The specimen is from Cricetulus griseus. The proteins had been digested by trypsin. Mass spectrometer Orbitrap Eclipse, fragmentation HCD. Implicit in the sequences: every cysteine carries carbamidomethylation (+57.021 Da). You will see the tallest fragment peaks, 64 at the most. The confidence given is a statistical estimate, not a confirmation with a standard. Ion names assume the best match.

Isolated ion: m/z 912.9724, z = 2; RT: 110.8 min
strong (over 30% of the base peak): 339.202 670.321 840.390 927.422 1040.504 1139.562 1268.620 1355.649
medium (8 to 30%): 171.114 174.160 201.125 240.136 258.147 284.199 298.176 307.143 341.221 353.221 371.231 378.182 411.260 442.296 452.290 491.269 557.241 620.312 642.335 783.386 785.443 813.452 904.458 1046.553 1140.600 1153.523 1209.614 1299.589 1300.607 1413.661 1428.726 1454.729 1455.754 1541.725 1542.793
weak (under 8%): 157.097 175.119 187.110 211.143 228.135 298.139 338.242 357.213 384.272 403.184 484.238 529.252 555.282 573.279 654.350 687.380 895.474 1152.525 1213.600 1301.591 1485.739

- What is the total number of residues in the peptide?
  The peptide has 17 residues.

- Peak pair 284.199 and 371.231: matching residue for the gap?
  The residue matching the gap of 87.032 is serine (S), residue mass 87.032.

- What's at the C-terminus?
  Lysine (K)

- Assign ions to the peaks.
  171.114 b2 | 187.110 internal-SV | 201.125 internal-LS | 240.136 internal-GLS-18 | 258.147 internal-GLS | 284.199 b3 | 307.143 y2 | 353.221 b4-18 | 357.213 internal-GLSV | 371.231 b4 | 378.182 y3 | 403.184 internal-SVSE | 452.290 b5-18 | 491.269 y4 | 620.312 y5 | 783.386 y6 | 785.443 b8 | 840.390 y7 | 904.458 p-17^2+ | 927.422 y8 | 1040.504 y9 | 1139.562 y10 | 1268.620 y11 | 1355.649 y12 | 1454.729 y13 | 1541.725 y14

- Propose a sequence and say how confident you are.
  {"IGLSVSEVISGYEIACK": 0.99}